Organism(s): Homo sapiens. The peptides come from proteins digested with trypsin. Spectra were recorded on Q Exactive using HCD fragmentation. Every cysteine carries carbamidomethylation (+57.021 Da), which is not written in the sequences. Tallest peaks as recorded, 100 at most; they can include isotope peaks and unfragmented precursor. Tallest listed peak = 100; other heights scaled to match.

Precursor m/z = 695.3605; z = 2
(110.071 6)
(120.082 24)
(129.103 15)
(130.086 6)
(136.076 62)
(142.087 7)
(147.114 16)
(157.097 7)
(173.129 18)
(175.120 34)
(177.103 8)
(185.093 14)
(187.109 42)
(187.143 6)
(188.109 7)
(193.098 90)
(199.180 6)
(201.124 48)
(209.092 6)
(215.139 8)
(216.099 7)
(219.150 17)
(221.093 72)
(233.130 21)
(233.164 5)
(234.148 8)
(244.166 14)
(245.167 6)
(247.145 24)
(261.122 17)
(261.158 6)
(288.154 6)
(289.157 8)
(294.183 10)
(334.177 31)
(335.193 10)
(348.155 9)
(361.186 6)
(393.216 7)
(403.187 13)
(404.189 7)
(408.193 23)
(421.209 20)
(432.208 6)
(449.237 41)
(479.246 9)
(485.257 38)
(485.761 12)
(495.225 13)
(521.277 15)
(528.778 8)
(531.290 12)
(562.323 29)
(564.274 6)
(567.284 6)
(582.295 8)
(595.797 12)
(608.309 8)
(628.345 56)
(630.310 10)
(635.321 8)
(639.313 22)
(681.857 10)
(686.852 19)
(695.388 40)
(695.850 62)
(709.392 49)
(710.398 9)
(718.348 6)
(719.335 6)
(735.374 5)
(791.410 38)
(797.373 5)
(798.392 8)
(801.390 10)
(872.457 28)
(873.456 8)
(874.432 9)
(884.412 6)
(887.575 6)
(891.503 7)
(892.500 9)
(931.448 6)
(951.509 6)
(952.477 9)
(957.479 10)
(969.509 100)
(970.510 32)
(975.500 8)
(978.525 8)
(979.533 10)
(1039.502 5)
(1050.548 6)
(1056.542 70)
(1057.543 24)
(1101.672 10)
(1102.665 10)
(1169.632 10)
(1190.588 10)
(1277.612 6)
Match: GYISPYFINTSK (prob. 99%)
Mods: none
Chemical formula: C66H96N14O19
Theoretical neutral mass: 1388.6976 Da
Precursor mass error: +6.3 ppm
Cleavages seen: 10 of 11
Protein: 60 kDa heat shock protein, mitochondrial (HSPD1, P10809)
Species: Homo sapiens
Fragment annotation:
- Imm-F, 120.082
- y1-H2O, 129.103
- y1-NH3, 130.086
- Imm-Y, 136.076
- y1, 147.114
- SP-CO internal, 157.097
- IS-CO internal, 173.129
- SP internal, 185.093
- a2, 193.098
- IS internal, 201.124
- NT internal, 216.099
- b2, 221.093
- y2, 234.148
- b3, 334.177
- y3, 335.193
- SPY internal, 348.155
- a4, 393.216
- PYF internal, 408.193
- b4, 421.209
- y4-NH3, 432.208
- y4, 449.237
- y8++, 485.257
- y8++ isotope, 485.761
- SPYF internal, 495.225
- PYFI internal, 521.277
- y9++, 528.778
- y5, 562.323
- PYFIN internal, 635.321
- precursor-NH3++, 686.852
- y6, 709.392
- y6 isotope, 710.398
- y7, 872.457
- y7 isotope, 873.456
- y8-H2O, 951.509
- y8-NH3, 952.477
- y8, 969.509
- y8 isotope, 970.510
- y9-NH3, 1039.502
- y9, 1056.542
- y9 isotope, 1057.543
- y10, 1169.632